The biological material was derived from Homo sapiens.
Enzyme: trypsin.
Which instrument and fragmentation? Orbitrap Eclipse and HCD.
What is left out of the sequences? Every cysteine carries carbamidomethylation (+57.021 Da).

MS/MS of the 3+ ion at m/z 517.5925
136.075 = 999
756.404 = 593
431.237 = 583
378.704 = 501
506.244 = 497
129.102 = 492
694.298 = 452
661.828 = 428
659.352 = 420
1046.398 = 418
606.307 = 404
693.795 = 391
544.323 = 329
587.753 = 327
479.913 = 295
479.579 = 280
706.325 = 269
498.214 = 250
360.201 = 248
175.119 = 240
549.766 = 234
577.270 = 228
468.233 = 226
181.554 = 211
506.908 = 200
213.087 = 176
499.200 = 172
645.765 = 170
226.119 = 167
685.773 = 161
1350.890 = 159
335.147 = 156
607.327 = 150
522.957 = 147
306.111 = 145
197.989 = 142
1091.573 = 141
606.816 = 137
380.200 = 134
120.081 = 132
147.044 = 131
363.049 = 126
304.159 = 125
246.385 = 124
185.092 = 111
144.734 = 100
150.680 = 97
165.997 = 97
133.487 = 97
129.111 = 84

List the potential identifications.
NPQLYTKECLER, 99%

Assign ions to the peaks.
y1 (175.119), y2 (304.159), y4 (577.270), y5 (706.325), y7²⁺ (468.233), y8²⁺ (549.766), y9²⁺ (606.307), y11³⁺ (479.579), y10-NH3²⁺ (661.828), Imm-Y (136.075), y11³⁺ 13C (479.913)